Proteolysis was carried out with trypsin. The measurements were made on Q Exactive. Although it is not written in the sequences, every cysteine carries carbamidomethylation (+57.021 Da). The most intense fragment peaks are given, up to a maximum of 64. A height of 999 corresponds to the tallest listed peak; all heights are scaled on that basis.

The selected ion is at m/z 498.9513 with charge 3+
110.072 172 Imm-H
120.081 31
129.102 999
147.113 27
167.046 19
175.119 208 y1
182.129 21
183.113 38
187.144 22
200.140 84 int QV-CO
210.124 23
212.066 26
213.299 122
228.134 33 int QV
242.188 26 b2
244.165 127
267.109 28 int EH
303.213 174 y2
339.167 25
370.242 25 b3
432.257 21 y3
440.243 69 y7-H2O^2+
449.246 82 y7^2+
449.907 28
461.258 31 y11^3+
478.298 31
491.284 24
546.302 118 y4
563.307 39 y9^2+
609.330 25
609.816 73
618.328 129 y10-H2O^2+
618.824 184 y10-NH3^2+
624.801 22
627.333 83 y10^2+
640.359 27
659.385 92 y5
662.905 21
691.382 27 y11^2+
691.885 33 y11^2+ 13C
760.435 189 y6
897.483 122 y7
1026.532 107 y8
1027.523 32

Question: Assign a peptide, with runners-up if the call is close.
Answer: LKQVEHTLNEKR (confidence 0.99)